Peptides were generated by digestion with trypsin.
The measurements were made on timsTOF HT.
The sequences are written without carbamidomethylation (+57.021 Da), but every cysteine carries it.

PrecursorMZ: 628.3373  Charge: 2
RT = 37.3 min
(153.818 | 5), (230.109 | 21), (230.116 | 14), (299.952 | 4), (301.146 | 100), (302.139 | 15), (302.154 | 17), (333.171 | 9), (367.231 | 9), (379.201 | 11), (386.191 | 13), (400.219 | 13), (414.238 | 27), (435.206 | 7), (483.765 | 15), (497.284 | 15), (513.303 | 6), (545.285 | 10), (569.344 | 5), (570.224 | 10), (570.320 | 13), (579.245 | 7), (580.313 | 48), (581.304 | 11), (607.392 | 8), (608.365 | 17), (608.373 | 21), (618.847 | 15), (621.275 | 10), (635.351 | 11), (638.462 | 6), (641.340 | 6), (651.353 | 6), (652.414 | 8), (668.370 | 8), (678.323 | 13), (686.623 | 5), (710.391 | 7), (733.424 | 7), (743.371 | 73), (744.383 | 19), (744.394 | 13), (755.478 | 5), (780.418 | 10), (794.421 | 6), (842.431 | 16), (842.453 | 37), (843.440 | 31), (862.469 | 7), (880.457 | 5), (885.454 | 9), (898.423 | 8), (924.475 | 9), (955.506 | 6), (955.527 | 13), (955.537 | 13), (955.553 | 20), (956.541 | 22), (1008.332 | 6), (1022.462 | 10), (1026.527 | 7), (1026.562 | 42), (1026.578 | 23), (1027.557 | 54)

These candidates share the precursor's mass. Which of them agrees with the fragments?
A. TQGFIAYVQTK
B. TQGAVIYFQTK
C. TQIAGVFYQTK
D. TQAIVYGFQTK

Answer: D
Matched b and y ions stand at 3 for A, 5 for B, 6 for C and 10 for D.

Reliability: 99%
What each peak is: 230.116 (b2), 301.146 (b3), 414.238 (b4), 513.303 (b5), 580.313 (y5), 743.371 (y6), 842.431 (y7), 880.457 (b8), 955.527 (y8), 1026.562 (y9), 1027.557 (y9+i)